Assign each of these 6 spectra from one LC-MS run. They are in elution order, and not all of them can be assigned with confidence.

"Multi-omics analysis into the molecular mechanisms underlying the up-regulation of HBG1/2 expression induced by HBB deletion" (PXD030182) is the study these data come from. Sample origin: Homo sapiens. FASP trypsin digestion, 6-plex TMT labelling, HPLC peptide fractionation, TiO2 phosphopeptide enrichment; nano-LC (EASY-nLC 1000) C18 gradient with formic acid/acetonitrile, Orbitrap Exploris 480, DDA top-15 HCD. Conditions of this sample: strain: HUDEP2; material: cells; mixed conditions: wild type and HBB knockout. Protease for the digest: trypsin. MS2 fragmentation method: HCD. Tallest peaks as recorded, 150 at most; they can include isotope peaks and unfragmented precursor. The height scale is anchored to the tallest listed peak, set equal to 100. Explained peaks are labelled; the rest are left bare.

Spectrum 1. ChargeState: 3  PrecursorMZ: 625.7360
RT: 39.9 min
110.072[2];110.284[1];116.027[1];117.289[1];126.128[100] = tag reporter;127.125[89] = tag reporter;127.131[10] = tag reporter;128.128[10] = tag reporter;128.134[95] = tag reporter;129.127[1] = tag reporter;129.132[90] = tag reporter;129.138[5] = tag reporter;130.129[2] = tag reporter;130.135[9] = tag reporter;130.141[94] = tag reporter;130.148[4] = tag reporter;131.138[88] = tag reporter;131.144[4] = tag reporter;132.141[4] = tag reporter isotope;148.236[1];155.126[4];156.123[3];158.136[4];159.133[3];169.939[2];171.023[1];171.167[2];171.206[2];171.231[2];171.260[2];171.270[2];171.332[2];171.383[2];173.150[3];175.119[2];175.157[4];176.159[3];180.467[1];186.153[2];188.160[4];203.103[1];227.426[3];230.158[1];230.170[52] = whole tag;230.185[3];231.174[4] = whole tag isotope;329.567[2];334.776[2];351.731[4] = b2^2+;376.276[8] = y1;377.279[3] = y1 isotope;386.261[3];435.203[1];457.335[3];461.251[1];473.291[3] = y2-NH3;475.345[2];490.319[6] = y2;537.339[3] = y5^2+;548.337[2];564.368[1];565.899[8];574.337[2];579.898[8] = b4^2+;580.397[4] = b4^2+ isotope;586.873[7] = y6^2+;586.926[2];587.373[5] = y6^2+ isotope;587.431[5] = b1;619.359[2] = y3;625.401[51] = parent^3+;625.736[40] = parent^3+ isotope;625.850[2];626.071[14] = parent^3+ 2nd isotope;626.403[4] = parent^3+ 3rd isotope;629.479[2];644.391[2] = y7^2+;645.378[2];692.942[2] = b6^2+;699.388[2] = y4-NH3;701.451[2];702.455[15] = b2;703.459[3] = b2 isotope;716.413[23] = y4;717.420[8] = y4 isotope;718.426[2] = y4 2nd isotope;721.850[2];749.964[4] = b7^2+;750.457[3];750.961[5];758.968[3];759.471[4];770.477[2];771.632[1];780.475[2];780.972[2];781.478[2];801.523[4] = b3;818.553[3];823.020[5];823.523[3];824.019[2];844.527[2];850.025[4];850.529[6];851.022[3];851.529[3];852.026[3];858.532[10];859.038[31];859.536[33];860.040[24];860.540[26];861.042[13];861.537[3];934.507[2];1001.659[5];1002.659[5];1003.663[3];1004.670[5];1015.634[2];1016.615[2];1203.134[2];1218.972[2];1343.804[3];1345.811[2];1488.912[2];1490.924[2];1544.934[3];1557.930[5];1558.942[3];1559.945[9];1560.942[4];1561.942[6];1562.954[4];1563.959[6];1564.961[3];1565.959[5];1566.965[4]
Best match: [TMT6plex]-K[TMT6plex]DVK[TMT6plex]PENK[TMT6plex] as its M+1 isotope
Probability correct: 0.99
From protein: Periphilin-1 (PPHLN1, Q8NEY8); Protein positions: 450-457; Taxon: Homo sapiens

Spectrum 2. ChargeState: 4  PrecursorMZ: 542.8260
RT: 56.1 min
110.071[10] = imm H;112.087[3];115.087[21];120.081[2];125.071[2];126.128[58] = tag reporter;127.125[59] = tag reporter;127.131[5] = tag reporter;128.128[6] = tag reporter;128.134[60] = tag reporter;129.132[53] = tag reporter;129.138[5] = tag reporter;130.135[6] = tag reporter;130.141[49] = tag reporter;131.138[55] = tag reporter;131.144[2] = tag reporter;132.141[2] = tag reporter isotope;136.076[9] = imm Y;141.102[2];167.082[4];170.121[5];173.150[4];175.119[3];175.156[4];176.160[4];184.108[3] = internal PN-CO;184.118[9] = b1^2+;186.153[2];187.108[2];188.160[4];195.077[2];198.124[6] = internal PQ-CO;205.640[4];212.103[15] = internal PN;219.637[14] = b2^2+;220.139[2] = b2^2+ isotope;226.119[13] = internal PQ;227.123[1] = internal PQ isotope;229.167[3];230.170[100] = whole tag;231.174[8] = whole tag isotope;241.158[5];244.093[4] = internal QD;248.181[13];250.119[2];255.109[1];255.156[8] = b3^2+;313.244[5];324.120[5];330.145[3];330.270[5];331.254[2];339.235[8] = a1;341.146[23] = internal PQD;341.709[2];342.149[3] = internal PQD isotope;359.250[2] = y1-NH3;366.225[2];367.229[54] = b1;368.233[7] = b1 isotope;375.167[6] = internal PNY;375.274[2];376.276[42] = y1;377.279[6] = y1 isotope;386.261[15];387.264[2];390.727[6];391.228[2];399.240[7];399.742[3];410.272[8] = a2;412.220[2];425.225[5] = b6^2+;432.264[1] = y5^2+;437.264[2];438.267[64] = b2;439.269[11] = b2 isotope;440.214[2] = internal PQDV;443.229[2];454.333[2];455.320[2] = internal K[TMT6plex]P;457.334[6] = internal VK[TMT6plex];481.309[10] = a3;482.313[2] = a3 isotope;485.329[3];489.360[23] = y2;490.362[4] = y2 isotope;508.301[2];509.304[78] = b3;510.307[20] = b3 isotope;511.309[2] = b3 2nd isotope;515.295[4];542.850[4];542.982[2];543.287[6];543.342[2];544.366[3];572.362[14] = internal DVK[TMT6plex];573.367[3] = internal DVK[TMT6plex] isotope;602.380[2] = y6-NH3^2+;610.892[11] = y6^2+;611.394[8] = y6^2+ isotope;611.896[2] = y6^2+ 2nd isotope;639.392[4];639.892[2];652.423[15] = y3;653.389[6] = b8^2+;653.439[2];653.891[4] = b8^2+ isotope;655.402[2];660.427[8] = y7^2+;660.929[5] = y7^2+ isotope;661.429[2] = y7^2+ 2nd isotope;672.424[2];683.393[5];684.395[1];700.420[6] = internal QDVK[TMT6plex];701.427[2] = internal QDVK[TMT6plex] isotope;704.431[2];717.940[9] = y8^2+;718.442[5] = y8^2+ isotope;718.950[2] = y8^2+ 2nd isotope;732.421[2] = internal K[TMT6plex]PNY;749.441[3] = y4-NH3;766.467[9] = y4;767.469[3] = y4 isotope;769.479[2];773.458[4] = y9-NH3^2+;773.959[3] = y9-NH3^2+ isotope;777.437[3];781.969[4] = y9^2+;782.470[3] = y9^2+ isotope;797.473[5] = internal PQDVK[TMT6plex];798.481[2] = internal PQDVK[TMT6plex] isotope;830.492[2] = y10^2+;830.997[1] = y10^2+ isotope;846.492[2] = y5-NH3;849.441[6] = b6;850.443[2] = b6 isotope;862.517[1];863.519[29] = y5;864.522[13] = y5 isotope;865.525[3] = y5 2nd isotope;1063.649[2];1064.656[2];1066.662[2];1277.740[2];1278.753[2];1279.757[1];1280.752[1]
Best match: [TMT6plex]-HAAPQDVK[TMT6plex]PNYLK[TMT6plex]
Probability correct: 0.99
From protein: MMS19 nucleotide excision repair protein homolog (MMS19, Q96T76); Protein positions: 881-893; Taxon: Homo sapiens

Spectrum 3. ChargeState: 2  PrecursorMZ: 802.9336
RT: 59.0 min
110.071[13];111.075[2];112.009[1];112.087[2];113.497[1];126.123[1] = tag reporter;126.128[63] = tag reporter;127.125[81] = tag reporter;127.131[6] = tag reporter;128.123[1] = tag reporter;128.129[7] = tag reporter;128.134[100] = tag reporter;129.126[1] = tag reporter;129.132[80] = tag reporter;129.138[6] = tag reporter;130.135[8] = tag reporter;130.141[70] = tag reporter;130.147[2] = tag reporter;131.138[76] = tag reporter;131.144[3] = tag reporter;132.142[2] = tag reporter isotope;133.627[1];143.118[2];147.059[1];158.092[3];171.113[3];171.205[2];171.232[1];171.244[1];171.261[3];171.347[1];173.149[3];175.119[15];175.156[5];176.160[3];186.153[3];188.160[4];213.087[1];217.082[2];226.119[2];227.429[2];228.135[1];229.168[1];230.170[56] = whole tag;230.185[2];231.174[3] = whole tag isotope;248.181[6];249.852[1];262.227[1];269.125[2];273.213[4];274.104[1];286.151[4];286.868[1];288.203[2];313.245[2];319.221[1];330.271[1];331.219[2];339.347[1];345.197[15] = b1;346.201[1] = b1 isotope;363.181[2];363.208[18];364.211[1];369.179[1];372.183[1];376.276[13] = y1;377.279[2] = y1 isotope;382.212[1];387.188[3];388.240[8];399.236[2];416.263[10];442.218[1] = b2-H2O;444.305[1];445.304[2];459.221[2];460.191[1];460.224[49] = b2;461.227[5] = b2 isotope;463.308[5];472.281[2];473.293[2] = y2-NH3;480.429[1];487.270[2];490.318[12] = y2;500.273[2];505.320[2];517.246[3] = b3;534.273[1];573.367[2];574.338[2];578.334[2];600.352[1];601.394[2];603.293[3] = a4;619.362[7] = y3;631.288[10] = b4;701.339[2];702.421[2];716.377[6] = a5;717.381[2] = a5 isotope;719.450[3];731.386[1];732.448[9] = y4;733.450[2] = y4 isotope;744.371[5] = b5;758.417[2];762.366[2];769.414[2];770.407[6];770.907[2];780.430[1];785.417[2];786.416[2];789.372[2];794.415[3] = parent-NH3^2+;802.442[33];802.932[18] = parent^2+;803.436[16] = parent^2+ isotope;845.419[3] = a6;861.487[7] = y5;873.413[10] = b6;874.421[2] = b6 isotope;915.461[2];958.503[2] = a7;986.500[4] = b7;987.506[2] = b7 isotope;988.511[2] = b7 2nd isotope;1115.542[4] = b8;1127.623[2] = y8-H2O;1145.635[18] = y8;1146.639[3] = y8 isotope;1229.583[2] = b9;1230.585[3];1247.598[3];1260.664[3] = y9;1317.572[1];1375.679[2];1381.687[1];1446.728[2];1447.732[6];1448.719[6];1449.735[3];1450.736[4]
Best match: [TMT6plex]-DN[Deamidated]GNIELENK[TMT6plex]
Probability correct: 0.99
From protein: Ubiquitin carboxyl-terminal hydrolase 16 (USP16, Q9Y5T5); Protein positions: 153-162; Taxon: Homo sapiens

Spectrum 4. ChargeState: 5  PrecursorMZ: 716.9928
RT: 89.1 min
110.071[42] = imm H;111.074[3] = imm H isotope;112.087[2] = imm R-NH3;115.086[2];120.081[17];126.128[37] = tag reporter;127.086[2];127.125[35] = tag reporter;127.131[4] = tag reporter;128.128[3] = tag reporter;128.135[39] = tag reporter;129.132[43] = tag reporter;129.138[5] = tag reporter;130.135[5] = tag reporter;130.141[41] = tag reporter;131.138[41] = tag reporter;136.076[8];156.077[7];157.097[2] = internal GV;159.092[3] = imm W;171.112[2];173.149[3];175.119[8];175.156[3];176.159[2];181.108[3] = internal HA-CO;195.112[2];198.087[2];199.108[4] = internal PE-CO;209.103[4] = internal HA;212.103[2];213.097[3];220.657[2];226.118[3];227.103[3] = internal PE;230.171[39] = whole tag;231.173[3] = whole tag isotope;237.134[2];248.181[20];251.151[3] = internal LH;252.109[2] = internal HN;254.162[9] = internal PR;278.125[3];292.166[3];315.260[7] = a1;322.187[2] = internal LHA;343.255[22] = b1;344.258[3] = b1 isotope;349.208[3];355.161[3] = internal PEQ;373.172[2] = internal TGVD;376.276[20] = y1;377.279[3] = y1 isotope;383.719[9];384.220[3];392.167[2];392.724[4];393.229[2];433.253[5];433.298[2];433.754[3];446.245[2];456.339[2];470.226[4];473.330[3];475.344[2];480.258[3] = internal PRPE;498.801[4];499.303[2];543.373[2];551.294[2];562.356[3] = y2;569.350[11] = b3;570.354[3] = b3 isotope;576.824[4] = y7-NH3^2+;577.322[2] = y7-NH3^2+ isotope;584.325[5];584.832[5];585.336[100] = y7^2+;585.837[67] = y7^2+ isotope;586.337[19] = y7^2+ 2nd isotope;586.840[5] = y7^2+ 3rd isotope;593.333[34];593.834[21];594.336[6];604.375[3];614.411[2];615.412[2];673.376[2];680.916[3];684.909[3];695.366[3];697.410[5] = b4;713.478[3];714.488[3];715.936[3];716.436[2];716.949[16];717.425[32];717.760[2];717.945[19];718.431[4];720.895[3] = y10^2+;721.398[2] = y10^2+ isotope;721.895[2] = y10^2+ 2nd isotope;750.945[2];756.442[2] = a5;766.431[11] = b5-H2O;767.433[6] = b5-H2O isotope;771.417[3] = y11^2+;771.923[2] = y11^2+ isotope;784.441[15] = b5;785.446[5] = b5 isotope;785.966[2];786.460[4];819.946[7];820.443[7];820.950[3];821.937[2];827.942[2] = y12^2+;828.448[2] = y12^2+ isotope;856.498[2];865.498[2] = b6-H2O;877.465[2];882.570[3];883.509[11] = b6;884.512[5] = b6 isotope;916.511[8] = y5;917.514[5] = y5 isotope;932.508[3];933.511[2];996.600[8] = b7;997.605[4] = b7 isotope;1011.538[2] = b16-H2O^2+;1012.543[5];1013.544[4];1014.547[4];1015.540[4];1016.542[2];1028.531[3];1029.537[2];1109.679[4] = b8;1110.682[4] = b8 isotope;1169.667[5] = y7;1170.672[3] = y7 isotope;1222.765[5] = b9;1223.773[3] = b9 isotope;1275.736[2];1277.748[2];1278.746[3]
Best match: [+229.1629]-IPEQSVLLLHAC[+71.0371]AHNP[+15.9949]TGVDPRPEQWK[+229.1629]
Probability correct: 0.15
Alternatives: [+229.1629]-IPEQSVLLLHAC[+71.0371]AH[+15.9949]NPTGVDPRPEQWK[+229.1629], 0.10; [+229.1629]-IPEQSVLLLH[+15.9949]AC[+71.0371]AHNPTGVDPRPEQWK[+229.1629], 0.10
Too few site-determining ions to place the modification firmly.

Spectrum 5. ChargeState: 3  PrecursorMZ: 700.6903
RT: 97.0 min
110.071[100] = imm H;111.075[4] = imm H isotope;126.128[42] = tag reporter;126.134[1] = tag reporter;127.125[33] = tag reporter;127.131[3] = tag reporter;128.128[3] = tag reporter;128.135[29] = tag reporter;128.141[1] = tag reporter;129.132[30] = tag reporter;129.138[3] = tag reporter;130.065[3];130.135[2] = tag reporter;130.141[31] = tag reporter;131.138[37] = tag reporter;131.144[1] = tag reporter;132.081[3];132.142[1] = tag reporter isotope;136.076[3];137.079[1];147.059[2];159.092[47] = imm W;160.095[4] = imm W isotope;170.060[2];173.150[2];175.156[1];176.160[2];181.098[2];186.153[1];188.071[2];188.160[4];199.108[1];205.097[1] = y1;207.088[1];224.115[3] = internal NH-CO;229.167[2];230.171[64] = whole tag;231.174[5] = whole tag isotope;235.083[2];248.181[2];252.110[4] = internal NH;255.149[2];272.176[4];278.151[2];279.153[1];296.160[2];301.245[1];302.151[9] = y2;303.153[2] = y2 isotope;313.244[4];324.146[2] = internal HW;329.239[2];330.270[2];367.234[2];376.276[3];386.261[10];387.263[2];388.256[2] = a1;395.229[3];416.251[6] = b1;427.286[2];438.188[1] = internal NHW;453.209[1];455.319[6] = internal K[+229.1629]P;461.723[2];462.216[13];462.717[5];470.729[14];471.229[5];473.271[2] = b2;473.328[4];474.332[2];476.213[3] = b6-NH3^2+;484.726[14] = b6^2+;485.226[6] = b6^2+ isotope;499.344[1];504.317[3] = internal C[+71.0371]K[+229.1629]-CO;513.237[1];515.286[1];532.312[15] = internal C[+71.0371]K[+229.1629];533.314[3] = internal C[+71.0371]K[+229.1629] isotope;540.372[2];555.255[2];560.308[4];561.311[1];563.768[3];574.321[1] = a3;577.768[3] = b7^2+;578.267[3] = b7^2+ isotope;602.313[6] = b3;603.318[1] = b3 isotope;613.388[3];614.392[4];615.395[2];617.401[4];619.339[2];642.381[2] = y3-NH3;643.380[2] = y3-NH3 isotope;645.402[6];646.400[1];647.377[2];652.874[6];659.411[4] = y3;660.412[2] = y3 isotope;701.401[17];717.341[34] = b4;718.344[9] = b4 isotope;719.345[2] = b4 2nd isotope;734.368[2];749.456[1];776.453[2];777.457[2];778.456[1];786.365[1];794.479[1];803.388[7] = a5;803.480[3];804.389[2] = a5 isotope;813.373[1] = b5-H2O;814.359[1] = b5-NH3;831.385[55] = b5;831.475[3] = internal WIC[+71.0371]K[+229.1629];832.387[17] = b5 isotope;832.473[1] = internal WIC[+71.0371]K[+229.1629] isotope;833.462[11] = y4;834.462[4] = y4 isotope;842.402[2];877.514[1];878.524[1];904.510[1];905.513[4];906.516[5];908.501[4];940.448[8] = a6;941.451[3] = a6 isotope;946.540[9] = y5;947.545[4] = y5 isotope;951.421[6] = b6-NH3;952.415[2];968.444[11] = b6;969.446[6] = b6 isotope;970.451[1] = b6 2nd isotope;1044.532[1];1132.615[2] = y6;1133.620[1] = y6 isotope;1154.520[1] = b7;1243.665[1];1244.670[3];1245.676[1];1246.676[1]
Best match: [+229.1629]-WGEDNHWIC[+71.0371]K[+229.1629]PW
Probability correct: 0.90
From protein: Tubulin--tyrosine ligase-like protein 12 (TTLL12, Q14166); Protein positions: 410-421; Taxon: Homo sapiens

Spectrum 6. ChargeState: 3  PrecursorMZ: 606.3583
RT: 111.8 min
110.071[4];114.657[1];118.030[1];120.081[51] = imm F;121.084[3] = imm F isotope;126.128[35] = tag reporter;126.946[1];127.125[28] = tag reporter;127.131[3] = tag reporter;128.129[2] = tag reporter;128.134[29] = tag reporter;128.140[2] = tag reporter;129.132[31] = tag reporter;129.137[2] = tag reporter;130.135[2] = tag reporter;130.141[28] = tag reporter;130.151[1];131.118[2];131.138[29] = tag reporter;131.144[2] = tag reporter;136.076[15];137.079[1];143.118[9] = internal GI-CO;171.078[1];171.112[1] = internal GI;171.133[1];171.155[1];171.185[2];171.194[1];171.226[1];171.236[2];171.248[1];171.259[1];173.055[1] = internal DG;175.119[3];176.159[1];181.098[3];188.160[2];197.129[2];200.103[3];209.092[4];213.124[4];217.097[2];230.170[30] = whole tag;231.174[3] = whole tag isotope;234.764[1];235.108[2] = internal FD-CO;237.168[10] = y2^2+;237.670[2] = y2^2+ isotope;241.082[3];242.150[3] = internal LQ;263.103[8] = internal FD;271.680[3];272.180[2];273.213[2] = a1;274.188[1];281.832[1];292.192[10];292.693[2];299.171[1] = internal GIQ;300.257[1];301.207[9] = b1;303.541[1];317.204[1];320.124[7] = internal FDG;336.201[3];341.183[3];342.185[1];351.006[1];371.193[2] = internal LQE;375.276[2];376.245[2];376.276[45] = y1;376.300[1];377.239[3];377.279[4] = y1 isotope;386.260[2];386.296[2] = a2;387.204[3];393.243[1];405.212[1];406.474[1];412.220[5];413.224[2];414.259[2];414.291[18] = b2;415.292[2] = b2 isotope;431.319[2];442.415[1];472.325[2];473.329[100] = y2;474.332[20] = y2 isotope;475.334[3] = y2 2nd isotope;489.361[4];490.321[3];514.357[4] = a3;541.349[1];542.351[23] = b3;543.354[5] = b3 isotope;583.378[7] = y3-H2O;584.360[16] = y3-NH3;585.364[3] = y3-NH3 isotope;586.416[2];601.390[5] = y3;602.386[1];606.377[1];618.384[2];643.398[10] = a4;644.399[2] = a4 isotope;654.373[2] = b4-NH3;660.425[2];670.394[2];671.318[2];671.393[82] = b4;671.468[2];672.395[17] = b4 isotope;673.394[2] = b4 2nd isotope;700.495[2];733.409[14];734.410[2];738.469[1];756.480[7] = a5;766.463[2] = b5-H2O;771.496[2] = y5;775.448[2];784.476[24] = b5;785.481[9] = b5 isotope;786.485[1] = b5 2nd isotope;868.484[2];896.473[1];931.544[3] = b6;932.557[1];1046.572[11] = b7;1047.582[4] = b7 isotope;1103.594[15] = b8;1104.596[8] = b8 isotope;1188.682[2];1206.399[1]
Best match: [TMT6plex]-ALQEIFDGIQPK[TMT6plex]
Probability correct: 0.99
From protein: Exportin-2 (CSE1L, P55060); Protein positions: 805-816; Taxon: Homo sapiens